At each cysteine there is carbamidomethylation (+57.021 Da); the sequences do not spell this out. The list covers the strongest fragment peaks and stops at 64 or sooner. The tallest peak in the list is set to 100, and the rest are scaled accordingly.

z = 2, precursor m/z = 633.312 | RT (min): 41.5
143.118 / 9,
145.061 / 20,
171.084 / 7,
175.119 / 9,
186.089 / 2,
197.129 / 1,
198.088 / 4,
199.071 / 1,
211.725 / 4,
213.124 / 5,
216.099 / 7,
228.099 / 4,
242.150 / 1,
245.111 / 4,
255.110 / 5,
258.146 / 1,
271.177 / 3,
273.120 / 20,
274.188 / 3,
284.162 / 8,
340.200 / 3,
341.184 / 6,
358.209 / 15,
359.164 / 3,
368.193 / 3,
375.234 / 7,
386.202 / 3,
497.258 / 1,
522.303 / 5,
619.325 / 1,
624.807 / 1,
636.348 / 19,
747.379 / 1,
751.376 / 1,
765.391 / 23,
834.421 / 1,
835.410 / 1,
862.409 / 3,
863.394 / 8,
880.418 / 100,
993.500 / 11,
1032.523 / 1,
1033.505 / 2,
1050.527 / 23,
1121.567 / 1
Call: SGAGLN[Deamidated]ENFTVR, 99%
Mods: deamidation on N6; Formula: C53H84N16O20; Calculated monoisotopic mass: 1264.6048 Da; Share of listed intensity explained: 82%; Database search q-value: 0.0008; Protein match: Large ribosomal subunit protein bL19 (rplS, Q57AY9); Residues: 56-67; Taxon: Brucella abortus; Measured neutral mass: 1264.609 Da
Interpreted peaks: [(175.119, "y(1)"), (274.188, "y(2)"), (375.234, "y(3)"), (522.303, "y(4)"), (636.348, "y(5)"), (765.391, "y(6)"), (880.418, "y(7)"), (993.500, "y(8)"), (497.258, "y(8)++"), (1050.527, "y(9)"), (1121.567, "y(10)"), (145.061, "b(2)"), (216.099, "b(3)"), (273.120, "b(4)"), (386.202, "b(5)"), (358.209, "y(3)-NH3"), (619.325, "y(5)-NH3"), (747.379, "y(6)-H2O"), (862.409, "y(7)-H2O"), (863.394, "y(7)-NH3"), (1032.523, "y(9)-H2O"), (1033.505, "y(9)-NH3"), (198.088, "b(3)-H2O"), (255.110, "b(4)-H2O"), (368.193, "b(5)-H2O"), (624.807, "parent-NH3++"), (186.089, "int GAG"), (242.150, "int AGL")]

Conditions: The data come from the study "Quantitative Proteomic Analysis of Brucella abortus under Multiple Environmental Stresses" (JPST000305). Source organism: Brucella abortus. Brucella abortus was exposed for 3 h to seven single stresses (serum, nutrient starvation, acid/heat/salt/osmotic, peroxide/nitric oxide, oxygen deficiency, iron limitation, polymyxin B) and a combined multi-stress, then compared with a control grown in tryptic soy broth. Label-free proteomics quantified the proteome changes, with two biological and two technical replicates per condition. Sample details: strain: 104-M; material: cells. Digestion enzyme: trypsin. The measurements were made on Q Exactive.